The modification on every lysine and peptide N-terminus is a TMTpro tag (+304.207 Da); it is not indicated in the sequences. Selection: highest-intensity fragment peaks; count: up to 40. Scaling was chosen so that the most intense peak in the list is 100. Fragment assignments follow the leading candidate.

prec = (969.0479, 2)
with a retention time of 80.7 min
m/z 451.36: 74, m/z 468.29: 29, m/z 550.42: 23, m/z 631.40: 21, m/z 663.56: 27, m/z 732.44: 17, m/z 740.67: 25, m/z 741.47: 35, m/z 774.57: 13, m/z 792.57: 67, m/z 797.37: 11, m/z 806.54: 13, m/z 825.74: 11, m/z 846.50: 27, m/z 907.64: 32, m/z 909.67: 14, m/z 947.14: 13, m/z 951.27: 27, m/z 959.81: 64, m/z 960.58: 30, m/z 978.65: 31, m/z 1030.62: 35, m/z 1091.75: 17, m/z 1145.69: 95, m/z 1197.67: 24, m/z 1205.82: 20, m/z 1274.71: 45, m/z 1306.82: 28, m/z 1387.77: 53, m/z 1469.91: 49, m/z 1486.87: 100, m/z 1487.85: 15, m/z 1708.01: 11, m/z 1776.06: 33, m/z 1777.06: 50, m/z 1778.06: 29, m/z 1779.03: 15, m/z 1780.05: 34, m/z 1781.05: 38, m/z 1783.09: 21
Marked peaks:
mz,ion
451.36,y1
468.29,b1
550.42,y2
631.40,b2
663.56,y3
732.44,b3
774.57,y4-H2O
792.57,y4
846.50,b4
907.64,y5
959.81,prec-H2O^2
978.65,y6
1030.62,b6
1091.75,y7
1145.69,b7
1205.82,y8
1274.71,b8
1306.82,y9
1387.77,b9
1469.91,y10
1486.87,b10
1487.85,b10 M+1
Best match: YYTNLADELVK (prob. 99%)
Theoretical neutral mass: 1936.0803 Da; Mass error: +0.5 ppm; Matched intensity: 67%; Cleavages seen: 10 of 10; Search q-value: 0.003

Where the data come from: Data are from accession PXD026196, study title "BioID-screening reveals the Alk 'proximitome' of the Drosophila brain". Sampled organism(s): Drosophila melanogaster. Sample details: material: larval brain; extract: streptavidin pull-down of biotinylated proteins. Enzyme used for proteolysis: trypsin. Fragment spectra were generated by CID and measured on Orbitrap Fusion Lumos. Fragment masses are of low resolution, good to about 0.5 m/z.